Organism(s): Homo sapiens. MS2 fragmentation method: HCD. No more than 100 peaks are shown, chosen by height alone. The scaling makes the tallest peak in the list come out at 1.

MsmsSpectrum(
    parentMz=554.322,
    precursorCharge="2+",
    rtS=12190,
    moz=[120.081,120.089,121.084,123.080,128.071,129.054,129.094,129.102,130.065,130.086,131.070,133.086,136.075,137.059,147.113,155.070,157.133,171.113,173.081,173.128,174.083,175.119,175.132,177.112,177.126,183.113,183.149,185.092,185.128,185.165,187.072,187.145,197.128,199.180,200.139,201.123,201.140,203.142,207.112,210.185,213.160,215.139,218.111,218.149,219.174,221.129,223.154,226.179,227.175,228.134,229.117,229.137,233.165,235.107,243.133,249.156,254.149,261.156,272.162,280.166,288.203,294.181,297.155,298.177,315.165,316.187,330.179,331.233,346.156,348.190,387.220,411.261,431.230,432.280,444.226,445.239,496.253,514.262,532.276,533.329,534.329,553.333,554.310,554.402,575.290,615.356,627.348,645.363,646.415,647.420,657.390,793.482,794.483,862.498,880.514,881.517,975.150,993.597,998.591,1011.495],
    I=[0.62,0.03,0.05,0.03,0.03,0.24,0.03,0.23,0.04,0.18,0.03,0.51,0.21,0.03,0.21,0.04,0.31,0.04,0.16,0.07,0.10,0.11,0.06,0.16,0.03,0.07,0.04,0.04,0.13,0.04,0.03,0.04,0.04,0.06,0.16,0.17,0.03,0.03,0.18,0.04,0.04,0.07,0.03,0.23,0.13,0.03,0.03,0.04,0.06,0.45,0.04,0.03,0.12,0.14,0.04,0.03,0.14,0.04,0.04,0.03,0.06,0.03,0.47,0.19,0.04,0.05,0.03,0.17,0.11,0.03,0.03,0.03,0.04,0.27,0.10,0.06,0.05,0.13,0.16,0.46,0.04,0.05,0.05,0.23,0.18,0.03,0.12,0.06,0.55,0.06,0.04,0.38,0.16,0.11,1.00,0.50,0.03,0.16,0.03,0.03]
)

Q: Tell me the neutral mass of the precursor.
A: 1106.629 Da, i.e. (m/z − 1.00728) × 2.

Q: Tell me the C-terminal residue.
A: Lysine, i.e. K.

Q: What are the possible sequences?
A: (carb)-AISFLTTLAK
Probability correct: 0.99

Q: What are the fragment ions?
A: 120.081 immonium F; 121.084 immonium F iso1; 129.102 y(1)-H2O; 130.086 y(1)-NH3; 147.113 y(1); 157.133 int(LA-CO); 185.128 int(LA); 187.145 int(LT-CO); 197.128 int(LT-H2O); 200.139 a(2); 201.123 y(2)-NH3; 201.140 a(2) iso1; 207.112 int(SF-CO); 215.139 int(LT); 218.149 y(2); 228.134 b(2); 229.137 b(2) iso1; 235.107 int(SF); 297.155 b(3)-H2O; 298.177 int(LTT-H2O); 315.165 b(3); 316.187 int(LTT); 330.179 int(ISF-H2O); 331.233 y(3); 348.190 int(ISF); 432.280 y(4); 444.226 b(4)-H2O; 533.329 y(5); 534.329 y(5) iso1; 646.415 y(6); 647.420 y(6) iso1; 793.482 y(7); 794.483 y(7) iso1; 862.498 y(8)-H2O; 880.514 y(8); 881.517 y(8) iso1; 993.597 y(9)